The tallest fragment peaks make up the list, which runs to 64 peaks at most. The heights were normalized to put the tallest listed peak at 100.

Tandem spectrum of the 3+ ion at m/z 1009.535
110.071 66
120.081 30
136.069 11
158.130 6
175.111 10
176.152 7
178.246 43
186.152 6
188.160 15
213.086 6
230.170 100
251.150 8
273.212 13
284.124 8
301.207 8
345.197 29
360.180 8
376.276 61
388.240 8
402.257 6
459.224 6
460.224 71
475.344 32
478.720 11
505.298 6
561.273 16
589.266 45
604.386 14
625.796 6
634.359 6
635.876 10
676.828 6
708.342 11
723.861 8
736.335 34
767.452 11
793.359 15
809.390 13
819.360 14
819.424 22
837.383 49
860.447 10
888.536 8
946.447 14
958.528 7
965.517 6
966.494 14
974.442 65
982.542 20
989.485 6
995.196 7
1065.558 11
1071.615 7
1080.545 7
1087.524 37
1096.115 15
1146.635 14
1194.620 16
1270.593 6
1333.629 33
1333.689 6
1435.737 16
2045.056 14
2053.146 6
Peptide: [+229.1629]-DDEFTHLYTLIVRPDNTYEVK[+229.1629] 99%
Modifications: a TMT 6/10/11-plex tag on the N-terminus and a TMT 6/10/11-plex tag on K21 | Bonds covered: 15 of 20 | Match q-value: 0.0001 | From protein: Calreticulin (CALR, P27797) | Protein's organism: Homo sapiens
Peaks accounted for: 230.17 [whole tag], 460.22 [b2], 110.07 [imm H], 974.44 [b6], 376.28 [y1], 837.38 [b5], 589.27 [b3], 1087.52 [b7], 736.34 [b4], 1333.63 [b9-H2O], 475.34 [y2], 120.08 [imm F], 345.20 [b1], 982.54 [y6], 561.27 [a3], 1194.62 [y8], 2045.06 [b15], 946.45 [a6], 604.39 [y3], 809.39 [a5], 767.45 [y4], 708.34 [a4], 478.72 [b6-H2O++], 723.86 [b10-H2O++], 251.15 [int(HL)], 1080.55 [y7-NH3], 625.80 [b8++], 213.09 [int(PD)], 2053.15 [y15], 1333.69 [y9-NH3], 965.52 [b14++]

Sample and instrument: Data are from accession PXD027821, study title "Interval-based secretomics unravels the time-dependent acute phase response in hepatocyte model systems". The sample was taken from Homo sapiens. Conditions of this sample: material: secretome (cell culture supernatant). Proteolytic enzyme: trypsin. Mass spectrometer used: Q Exactive.